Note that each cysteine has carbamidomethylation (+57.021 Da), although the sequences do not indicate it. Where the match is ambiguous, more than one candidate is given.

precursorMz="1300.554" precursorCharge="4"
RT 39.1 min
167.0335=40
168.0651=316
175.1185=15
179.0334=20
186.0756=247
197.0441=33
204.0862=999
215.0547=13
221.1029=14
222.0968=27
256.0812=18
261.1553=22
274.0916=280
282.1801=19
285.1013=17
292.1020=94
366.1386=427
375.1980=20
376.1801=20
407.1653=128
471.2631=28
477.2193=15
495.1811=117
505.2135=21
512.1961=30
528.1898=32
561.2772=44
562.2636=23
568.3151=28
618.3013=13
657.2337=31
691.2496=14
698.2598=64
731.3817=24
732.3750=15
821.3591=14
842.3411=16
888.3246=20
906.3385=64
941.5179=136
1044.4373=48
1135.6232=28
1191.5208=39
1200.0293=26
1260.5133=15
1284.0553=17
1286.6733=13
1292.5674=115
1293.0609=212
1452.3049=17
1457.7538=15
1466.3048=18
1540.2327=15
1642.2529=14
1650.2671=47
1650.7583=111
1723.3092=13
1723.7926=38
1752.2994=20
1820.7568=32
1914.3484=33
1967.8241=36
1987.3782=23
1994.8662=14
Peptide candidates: {"M[Oxidation]HYDQSQPPYYN[Glycan:HexNAc5Hex4Fuc1NeuAc1]VTAMNVPIAVWNGGK picked at isotope +2": "90%"}
Formula: C220H334N42O98S2; Calculated monoisotopic mass: 5196.1884 Da; Intensity explained: 69%; Backbone bonds with an ion: 9 of 26; Observed mass: 5198.187 Da (M+2 peak); Residues the ladder does not order: M1-H2, Y3-Q5, S6-Q7, P8-V13, T14-V18, P19-I20, A21-V22, G25-K27
What each peak is: 261.1553 y3 | 375.1980 y4 | 561.2772 y5 | 731.3817 y7 | 941.5179 y9 | 471.2631 y9^2 | 1457.7538 y14 | 285.1013 b2 | 691.2496 b5 | 906.3385 b7 | 221.1029 b2-64 | 842.3411 b7-64 | 888.3246 b7-18 | 168.0651 HexNAc-2H2O | 186.0756 HexNAc-H2O | 204.0862 HexNAc | 274.0916 NeuAc-H2O | 292.1020 NeuAc | 366.1386 HexHexNAc | 512.1961 HexHexNAcFuc | 528.1898 Hex2HexNAc | 657.2337 HexHexNAcNeuAc | 1650.2671 Y1^2 | 1994.8662 Y5^2 | 1284.0553 parent-64^4 | 282.1801 internal-PIA | 1650.7583 Y1^2+i

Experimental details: Protein cleavage by trypsin. Method used for fragmentation: HCD.